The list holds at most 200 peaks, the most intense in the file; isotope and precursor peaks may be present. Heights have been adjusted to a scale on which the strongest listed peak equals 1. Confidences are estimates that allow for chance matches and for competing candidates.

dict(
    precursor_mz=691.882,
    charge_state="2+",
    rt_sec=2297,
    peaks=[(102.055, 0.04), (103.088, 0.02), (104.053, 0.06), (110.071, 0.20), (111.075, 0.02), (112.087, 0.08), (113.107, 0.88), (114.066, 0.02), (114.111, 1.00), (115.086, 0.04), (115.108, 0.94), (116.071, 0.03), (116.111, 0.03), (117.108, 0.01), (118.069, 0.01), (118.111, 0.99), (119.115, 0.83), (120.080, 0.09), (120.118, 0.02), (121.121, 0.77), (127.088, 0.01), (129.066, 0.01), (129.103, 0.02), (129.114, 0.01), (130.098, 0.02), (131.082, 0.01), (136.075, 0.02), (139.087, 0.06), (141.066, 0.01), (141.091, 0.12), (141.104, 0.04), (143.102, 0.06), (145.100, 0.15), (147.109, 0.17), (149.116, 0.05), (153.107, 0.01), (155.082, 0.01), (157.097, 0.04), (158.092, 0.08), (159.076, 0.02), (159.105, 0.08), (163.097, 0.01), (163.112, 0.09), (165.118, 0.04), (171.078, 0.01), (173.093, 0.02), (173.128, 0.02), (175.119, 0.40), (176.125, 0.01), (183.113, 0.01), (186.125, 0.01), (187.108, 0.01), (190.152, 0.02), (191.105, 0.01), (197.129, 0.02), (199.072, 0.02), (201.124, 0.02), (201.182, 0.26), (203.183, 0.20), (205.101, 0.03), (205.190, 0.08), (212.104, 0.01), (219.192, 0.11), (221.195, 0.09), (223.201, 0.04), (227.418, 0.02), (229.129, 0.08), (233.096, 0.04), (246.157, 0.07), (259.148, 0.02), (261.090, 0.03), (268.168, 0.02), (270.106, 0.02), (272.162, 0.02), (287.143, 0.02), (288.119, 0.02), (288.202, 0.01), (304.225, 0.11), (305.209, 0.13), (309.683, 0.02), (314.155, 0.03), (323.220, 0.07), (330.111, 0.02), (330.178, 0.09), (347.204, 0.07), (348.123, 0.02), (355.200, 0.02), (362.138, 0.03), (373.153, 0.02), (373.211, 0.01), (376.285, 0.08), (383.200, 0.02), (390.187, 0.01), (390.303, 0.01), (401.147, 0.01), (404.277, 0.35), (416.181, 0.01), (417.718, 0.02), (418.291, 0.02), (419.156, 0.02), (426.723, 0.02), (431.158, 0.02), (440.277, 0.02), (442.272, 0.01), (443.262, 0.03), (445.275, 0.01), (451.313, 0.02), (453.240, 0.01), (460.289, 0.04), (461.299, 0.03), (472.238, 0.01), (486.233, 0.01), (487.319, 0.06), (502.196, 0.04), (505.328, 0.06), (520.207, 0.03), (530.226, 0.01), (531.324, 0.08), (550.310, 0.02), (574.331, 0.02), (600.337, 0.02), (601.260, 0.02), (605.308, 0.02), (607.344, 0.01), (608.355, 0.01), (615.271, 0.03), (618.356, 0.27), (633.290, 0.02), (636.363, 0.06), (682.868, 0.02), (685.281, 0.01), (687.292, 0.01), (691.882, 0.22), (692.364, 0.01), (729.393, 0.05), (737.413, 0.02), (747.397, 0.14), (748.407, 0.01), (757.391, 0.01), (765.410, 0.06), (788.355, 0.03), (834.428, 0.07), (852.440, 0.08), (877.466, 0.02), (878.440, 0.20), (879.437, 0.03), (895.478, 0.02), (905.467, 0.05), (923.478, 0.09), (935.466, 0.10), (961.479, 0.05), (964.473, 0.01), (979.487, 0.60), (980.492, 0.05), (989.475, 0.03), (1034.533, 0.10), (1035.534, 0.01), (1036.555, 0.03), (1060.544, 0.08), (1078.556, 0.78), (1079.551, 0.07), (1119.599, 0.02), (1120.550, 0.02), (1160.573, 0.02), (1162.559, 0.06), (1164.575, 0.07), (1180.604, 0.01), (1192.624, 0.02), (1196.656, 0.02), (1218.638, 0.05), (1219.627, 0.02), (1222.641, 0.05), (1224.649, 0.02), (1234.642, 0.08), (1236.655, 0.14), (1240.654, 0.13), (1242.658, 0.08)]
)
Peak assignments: 175.12 -> y1, 246.16 -> y2, 347.20 -> y3, 460.29 -> y4, 531.32 -> y5, 618.36 -> y6, 309.68 -> y6++, 747.40 -> y7, 878.44 -> y8, 979.49 -> y9, 404.28 -> b1, 505.33 -> b2, 636.36 -> b3, 765.41 -> b4, 852.44 -> b5, 923.48 -> b6, 1036.56 -> b7, 158.09 -> y1-NH3, 229.13 -> y2-NH3, 330.18 -> y3-NH3, 442.27 -> y4-H2O, 443.26 -> y4-NH3, 729.39 -> y7-H2O, 961.48 -> y9-H2O, 487.32 -> b2-H2O, 834.43 -> b5-H2O, 905.47 -> b6-H2O, 1119.60 -> b8-H2O, 376.29 -> a1, 737.41 -> a4, 691.88 -> p++, 131.08 -> internal-SA-CO, 141.07 -> internal-SA-H2O, 155.08 -> internal-TA-H2O, 159.08 -> internal-SA, 173.09 -> internal-TA, 205.10 -> internal-TM-CO, 233.10 -> internal-TM, 261.09 -> internal-ME, 270.11 -> internal-ESA-H2O, 272.16 -> internal-SAL, 288.12 -> internal-ESA, 330.11 -> internal-MES-H2O, 348.12 -> internal-MES, 362.14 -> internal-TME, 419.16 -> internal-MESA, 102.06 -> imm(E), 104.05 -> imm(M), 112.09 -> imm(R-NH3), 129.11 -> imm(R), 113.11 -> tag reporter, 114.11 -> tag reporter, 115.11 -> tag reporter, 116.11 -> tag reporter, 117.11 -> tag reporter, 118.11 -> tag reporter, 119.12 -> tag reporter, 120.12 -> tag reporter, 121.12 -> tag reporter, 748.41 -> y7 iso1, 879.44 -> y8 iso1, 980.49 -> y9 iso1
Proposed sequence: (itraq8)-VTMESALTAR (99%)
PTMs: an iTRAQ 8-plex tag on the N-terminus
Molecular formula: C51[13C]7H103N16[15N]O19S
Monoisotopic mass: 1381.7542 Da
Share of listed intensity explained: 64%
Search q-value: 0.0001
Order not shown by the fragments: none

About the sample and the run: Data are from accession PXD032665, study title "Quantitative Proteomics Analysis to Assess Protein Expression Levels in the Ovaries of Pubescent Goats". Sample species: Capra hircus. Enzyme used for proteolysis: trypsin. Mass spectrometer used: Q Exactive HF.